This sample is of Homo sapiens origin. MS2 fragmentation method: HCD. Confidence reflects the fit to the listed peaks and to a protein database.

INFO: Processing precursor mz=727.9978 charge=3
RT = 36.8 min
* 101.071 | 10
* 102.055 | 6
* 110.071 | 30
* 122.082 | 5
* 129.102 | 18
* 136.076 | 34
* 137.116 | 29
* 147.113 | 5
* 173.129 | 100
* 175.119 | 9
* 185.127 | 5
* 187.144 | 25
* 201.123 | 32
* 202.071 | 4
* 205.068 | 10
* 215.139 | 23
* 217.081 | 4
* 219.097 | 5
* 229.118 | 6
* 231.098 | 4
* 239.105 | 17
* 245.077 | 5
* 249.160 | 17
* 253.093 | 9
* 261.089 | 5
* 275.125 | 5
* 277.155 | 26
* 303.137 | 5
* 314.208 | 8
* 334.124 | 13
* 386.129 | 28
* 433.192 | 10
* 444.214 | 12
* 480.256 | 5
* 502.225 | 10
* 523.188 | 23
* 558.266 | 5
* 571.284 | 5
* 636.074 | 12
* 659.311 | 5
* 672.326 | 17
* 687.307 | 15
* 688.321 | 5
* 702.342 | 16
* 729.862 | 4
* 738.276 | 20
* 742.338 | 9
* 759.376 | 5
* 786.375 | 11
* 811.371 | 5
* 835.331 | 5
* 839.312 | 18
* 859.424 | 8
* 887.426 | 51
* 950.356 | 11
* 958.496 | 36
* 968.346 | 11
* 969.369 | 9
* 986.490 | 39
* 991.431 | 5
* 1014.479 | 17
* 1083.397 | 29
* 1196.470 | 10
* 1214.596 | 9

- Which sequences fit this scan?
  1) TVETRDGQVIN(deam)ETSQHHDD - 0.99

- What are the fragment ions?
  - 173.129: a2+
- 887.426: b8+
- 986.490: b9+
- 958.496: a9+
- 201.123: b2+
- 110.071: Imm-H
- 1083.397: y9+
- 386.129: y3+
- 523.188: y4+
- 738.276: y6+
- 839.312: y7+
- 672.326: b12++
- 702.342: b6+
- 444.214: b8++
- 950.356: y8-H2O+
- 1196.470: y10+
- 101.071: Imm-Q
- 502.225: int ETRD
- 742.338: b7-NH3+
- 1214.596: b11+
- 253.093: y4-H2O++
- 859.424: a8+
- 102.055: Imm-E
- 229.118: int VE
- 991.431: y17++
- 245.077: int N(deam)E
- 275.125: int HH
- 759.376: b7+
- 217.081: int N(deam)E-CO
- 231.098: int ET

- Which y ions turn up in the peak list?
  y3, y4, y6, y7, y9, y10 and y17.

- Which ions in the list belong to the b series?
  b2, b6, b7, b8, b9, b11 and b12.